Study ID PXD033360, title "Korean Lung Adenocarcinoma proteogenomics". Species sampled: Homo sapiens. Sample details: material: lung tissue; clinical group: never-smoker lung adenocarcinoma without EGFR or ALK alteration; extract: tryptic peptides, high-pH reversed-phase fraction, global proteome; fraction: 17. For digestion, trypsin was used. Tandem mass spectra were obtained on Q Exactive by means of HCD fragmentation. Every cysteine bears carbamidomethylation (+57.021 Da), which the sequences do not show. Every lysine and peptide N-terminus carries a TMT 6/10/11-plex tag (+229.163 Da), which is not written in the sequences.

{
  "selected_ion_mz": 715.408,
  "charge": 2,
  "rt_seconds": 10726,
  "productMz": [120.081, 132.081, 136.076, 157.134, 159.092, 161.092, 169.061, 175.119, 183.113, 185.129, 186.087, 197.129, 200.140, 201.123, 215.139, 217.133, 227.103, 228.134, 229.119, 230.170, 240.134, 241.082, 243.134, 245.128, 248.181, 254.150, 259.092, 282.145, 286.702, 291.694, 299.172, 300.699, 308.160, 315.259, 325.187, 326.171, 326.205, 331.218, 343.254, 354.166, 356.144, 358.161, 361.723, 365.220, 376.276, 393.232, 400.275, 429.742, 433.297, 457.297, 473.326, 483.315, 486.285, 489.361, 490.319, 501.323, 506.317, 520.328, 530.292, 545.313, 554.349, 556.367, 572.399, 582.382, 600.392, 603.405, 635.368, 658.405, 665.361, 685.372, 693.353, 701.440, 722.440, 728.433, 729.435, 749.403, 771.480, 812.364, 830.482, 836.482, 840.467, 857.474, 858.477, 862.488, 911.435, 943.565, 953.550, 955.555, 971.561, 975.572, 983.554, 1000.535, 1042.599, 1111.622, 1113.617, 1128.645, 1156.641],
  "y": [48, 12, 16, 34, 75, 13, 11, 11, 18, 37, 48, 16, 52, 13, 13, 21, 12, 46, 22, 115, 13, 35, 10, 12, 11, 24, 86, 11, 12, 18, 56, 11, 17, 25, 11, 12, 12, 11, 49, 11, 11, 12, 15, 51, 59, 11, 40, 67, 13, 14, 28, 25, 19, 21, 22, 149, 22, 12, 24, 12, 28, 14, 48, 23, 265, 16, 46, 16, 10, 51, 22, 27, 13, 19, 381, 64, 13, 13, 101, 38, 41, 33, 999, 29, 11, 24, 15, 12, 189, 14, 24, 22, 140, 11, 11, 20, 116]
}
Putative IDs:
  LGTVEELANLAA, 0.99
Monoisotopic mass: 1428.8027 Da | Explained intensity: 72% | Backbone bonds with an ion: 10 of 11 | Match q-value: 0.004 | Protein: 2,4-dienoyl-CoA reductase [(3E)-enoyl-CoA-producing], mitochondrial (DECR1, Q16698) | Protein positions: 271-282 | Neutral mass: 1428.801 Da | Specificity: one end was not made by the enzyme
Labelled peaks: internal LA-CO (157.134) | y2+ (161.092) | internal TV-H2O (183.113) | internal LA (185.129) | internal AN (186.087) | internal NL-CO (200.140) | internal TV (201.123) | internal EL-CO (215.139) | internal NL (228.134) | internal VE (229.119) | intact tag (230.170) | internal EE-H2O (241.082) | internal EL (243.134) | internal EE (259.092) | internal LAN (299.172) | a1+ (315.259) | b1+ (343.254) | internal VEE (358.161) | b2+ (400.275) | a3+ (473.326) | b3-H2O+ (483.315) | b3+ (501.323) | a4+ (572.399) | b4-H2O+ (582.382) | b4+ (600.392) | a5+ (701.440) | b5+ (729.435) | a6+ (830.482) | b6-H2O+ (840.467) | b6+ (858.477) | a7+ (943.565) | b7-H2O+ (953.550) | b7+ (971.561) | b8+ (1042.599) | a9+ (1128.645) | b9+ (1156.641)